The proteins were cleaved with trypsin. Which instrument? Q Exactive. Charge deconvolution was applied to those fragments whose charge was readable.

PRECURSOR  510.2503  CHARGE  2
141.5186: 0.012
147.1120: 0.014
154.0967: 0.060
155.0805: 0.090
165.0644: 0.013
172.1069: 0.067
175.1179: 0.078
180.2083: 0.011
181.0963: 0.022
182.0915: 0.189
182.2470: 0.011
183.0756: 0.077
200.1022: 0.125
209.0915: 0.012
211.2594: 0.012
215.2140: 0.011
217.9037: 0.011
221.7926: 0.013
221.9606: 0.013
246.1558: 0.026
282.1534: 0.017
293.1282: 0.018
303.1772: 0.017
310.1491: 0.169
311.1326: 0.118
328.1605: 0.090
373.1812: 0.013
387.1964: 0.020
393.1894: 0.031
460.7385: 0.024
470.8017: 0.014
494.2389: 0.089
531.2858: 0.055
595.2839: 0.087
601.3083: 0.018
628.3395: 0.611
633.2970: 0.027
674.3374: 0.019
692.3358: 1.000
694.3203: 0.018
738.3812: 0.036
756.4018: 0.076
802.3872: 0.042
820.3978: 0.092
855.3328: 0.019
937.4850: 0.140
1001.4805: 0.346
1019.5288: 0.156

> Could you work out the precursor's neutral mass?
Computed: 1018.486 Da. Method: (m/z − 1.00728) × 2.

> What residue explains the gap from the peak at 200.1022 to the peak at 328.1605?
That is a gap of 128.0583, so it matches glutamine (Q) (residue mass 128.0586).

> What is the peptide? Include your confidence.
QAQPTTM[+15.9949]AR, 0.99

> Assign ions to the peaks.
a2: 172.1069
y1: 175.1179
b2-18: 182.0915
b2-17: 183.0756
b2: 200.1022
y2: 246.1558
b3-18: 310.1491
b3-17: 311.1326
b3: 328.1605
y3: 393.1894
y4: 494.2389
y5-64: 531.2858
y5: 595.2839
y6-64: 628.3395
y6: 692.3358
y7-64: 756.4018
y7-18: 802.3872
y7: 820.3978

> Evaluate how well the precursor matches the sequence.
Calc. m/z 510.2506, error -0.5 ppm.